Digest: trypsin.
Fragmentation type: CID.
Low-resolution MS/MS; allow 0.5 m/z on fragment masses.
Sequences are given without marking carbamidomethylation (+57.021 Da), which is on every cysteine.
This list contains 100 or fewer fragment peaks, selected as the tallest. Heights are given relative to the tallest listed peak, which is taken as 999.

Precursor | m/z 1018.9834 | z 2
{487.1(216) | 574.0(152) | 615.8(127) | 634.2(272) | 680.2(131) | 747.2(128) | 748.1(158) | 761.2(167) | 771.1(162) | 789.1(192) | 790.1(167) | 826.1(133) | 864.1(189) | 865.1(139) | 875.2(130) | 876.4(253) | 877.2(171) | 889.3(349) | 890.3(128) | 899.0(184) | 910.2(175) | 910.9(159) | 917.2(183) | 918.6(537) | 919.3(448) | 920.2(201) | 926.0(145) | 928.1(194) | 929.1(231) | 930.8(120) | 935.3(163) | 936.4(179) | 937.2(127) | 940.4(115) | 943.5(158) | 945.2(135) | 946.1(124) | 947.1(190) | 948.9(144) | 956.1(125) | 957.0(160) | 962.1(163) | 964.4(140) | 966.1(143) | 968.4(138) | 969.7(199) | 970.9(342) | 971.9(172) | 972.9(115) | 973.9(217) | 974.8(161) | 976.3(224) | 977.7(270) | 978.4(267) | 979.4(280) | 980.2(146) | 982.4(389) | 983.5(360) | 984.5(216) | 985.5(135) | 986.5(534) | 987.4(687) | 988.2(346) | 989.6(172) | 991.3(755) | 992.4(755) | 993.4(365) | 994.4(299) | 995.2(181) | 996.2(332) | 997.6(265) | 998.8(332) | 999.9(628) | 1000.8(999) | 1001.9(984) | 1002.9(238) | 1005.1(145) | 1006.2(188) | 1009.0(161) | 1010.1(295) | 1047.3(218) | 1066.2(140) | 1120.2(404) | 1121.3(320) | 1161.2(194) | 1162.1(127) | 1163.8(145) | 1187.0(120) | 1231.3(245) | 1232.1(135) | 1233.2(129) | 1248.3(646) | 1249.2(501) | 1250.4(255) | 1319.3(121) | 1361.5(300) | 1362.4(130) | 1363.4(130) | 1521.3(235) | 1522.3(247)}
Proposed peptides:
- SIGEECIQEDELM(+15.99)NLLK (99%)
Mass error: +3.9 ppm
Matched intensity: 24%
Bonds covered: 9 of 16
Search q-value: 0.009
Neutral mass: 2035.952 Da
Stretches of unproven order: S1-I2, G3-C6, N14-K17
Ion assignments: y4 at 487.1 | y5 at 634.2 | y6 at 747.2 | y7 at 876.4 | y8 at 991.3 | y9 at 1120.2 | y10 at 1248.3 | y11 at 1361.5 | y15++ at 918.6 | b7 at 789.1 | b8 at 917.2 | b10 at 1161.2 | b7-H2O at 771.1 | y12++ or a7 at 761.2 | precursor-H2O++ at 1010.1 | y7 iso1 at 877.2 | y9 iso1 at 1121.3 | b10 iso1 at 1162.1 | y10 iso1 at 1249.2 | y11 iso1 at 1362.4